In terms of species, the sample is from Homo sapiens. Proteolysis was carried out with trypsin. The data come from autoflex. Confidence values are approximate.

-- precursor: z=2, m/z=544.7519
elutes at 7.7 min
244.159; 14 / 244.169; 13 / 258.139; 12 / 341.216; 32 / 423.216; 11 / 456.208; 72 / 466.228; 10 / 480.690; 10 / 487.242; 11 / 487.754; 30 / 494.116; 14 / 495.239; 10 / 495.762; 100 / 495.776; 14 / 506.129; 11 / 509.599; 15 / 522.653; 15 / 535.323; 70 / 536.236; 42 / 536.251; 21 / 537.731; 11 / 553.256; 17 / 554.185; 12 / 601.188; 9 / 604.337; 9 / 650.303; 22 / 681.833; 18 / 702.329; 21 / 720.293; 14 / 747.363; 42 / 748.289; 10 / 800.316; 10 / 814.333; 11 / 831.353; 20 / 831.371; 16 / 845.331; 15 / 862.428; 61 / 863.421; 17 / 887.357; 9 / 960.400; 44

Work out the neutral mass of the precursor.
Neutral mass: 1087.489 Da; formula: (m/z − 1.00728) × 2.

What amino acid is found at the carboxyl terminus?
K, that is, lysine.

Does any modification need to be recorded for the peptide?
Yes (phosphorylation on S4).

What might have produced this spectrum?
  KEES[+79.9663]PPPPK (near certain, 99%)

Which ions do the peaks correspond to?
y2 +PK 244.17
y3 +P 341.22
y5 +PP 535.32
y6 +S[+79.9663] 702.33
y7 +E 831.37
y8 +E 960.40
b4 554.19
b6 +PP 748.29
b7 +P 845.33
y6-H3PO4 604.34
y7-NH3 814.33
y8-H3PO4 862.43
b4-H3PO4 456.21
b5-H3PO4 553.26
b6-H3PO4 650.30
b7-H3PO4 747.36
a6 720.29
precursor-H3PO4++ 495.76
precursor-NH3++ 536.24

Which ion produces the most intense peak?
The ion at m/z 495.762 is precursor-H3PO4++, corresponding to the whole peptide after loss of phosphoric acid.

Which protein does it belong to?
RNA-binding protein 6 (RBM6, P78332), residues 888 to 896.

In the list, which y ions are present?
y2, y3, y5, y6, y7 and y8.